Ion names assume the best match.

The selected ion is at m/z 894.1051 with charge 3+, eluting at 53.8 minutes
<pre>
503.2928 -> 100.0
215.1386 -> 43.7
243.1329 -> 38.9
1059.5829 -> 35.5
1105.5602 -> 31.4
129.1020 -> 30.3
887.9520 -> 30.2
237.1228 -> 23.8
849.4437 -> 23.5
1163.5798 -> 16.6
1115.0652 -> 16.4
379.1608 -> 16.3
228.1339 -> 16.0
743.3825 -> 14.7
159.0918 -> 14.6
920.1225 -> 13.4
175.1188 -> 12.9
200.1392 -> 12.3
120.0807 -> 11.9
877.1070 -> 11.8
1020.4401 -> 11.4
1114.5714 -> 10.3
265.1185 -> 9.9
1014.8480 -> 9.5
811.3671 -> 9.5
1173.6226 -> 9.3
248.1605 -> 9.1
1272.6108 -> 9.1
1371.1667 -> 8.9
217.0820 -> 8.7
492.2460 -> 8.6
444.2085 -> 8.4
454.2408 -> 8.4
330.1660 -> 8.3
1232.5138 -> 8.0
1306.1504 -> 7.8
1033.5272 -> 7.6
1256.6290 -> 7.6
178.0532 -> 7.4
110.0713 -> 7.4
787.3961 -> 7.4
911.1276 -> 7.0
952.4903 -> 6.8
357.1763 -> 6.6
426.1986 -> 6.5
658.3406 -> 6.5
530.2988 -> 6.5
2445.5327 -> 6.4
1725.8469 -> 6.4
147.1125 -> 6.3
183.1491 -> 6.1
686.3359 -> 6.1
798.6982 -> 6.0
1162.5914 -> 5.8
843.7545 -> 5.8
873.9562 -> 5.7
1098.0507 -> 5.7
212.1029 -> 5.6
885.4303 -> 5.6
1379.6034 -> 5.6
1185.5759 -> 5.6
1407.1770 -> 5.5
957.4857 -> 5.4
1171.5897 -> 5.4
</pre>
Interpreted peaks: 147.1125 [y1 +K]; 248.1605 [y2 +T]; 849.4437 [y8]; 1059.5829 [y10 +PI]; 530.2988 [y10++]; 1173.6226 [y11 +N]; 265.1185 [b2 +TY]; 379.1608 [b3 +N]; 492.2460 [b4 +I]; 1020.4401 [b8]; 1232.5138 [b10 +PD]; 811.3671 [b13++ +FKN]; 129.1020 [y1-H2O]; 444.2085 [b7-H2O++]; 237.1228 [a2]; 110.0713 [imm H]; 120.0807 [imm F]; 159.0918 [imm W]
Suggested sequence: TYNIFEHDPDFKNPIGWSTAVTK
How sure: 99%
Calculated mass: 2679.2969 Da; Precursor error: -1.3 ppm; Explained intensity: 30%; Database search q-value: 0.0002; Cleavage: one end was not made by the enzyme; Stretches of unproven order: T1-Y2, F5-D8, P9-D10, F11-K12, P14-I15, G16-V21

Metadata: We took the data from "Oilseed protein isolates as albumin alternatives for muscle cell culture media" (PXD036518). The study tests bulk oilseed protein isolates from rapeseed, cottonseed and soybean as cheap replacements for recombinant albumin in serum-free media for bovine muscle stem cells. The isolates were characterized by shotgun proteomics to relate their protein composition to their function in culture. The sample: organism: Glycine max; material: soybean protein isolate; extract: alkaline extraction, acid precipitation, soluble at pH 7.2, ultrafiltration 3 kDa. Protease used: trypsin. Recorded with HCD fragmentation (instrument: Orbitrap Exploris 480).